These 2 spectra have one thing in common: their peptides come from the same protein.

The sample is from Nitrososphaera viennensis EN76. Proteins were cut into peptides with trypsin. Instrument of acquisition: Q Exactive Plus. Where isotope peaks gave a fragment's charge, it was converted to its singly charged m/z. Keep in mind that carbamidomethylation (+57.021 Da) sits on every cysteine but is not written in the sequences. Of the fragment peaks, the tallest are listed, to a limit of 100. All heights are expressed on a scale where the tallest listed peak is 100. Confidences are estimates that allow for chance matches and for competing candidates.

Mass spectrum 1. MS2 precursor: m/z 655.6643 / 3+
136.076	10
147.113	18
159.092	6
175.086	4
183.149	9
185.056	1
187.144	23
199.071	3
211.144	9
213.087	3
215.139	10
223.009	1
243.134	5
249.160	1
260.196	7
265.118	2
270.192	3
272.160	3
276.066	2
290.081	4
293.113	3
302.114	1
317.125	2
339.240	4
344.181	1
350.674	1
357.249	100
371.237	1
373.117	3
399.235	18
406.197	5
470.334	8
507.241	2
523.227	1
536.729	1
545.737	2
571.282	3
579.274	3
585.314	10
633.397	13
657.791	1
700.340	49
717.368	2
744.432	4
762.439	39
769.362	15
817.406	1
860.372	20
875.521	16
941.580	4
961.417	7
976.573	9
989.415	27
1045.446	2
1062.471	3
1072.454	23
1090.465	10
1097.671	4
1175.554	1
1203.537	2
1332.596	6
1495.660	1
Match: RLEWDCETIEYIPLK
Confidence: 99%
Could also be: none found
Identified fragments:
mz,ion
357.25,y3
700.34,b5
762.44,y6
989.42,b7
1072.45,b8-H2O
187.14,TI-CO internal
860.37,b6
399.24,b3
147.11,y1
875.52,y7
633.40,y5
1090.47,b8
136.08,immonium Y
215.14,TI internal
585.31,b4
211.14,IP internal
183.15,IP-CO internal
976.57,y8
470.33,y4
961.42,a7
260.20,y2
1332.60,b10
159.09,immonium W
406.20,IEY internal
243.13,LE internal
744.43,y6-H2O
339.24,y3-H2O
290.08,CE internal
293.11,EY internal
270.19,b2
1062.47,a8
507.24,TIEY internal
276.07,DC internal
265.12,EY-CO internal
1203.54,b9
545.74,b8(2+)
302.11,WD internal
344.18,ETI internal
1175.55,a9
350.67,b5(2+)
1495.66,b11
371.24,a3
657.79,b10-H2O(2+)
536.73,b8-H2O(2+)

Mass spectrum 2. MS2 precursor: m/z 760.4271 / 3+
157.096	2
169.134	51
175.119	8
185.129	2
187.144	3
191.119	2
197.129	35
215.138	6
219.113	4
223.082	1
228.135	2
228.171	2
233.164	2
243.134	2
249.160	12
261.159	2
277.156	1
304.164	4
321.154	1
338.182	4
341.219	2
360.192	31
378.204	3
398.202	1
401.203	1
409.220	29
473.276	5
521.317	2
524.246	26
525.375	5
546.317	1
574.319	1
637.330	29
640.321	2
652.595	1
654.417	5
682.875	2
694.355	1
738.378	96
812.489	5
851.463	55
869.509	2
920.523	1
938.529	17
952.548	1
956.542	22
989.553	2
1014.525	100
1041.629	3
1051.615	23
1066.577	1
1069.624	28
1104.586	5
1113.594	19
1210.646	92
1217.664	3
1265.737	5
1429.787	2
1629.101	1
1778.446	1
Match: VKALLEGTGSIPVYITLDAYR
Confidence: 99%
Could also be: none found
Identified fragments:
mz,ion
1014.53,y8
738.38,y6
1210.65,y10
851.46,y7
169.13,PV-CO internal
197.13,PV internal
360.19,PVY internal
637.33,y5
409.22,y3
1069.62,b11
524.25,y4
1051.62,b11-H2O
956.54,b10
1113.59,y9
938.53,b10-H2O
249.16,YI-CO internal
175.12,y1
215.14,IT internal
654.42,b6
525.38,b5
473.28,IPVY internal
1265.74,b13
812.49,b8
338.18,y2
378.20,YIT internal
1041.63,a11
187.14,IT-CO internal
869.51,b9
185.13,AL internal
243.13,LE internal
228.17,b2
277.16,YI internal
574.32,PVYIT internal
401.20,LEGT internal
321.15,y2-NH3

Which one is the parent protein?
Putative polyketide cyclase/dehydrase (NVIE_027600, A0A060HUD3).

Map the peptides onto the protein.
RLEWDCETIEYIPLK (64-78), VKALLEGTGSIPVYITLDAYR (145-165).

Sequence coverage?
36 of 197 residues covered (18%).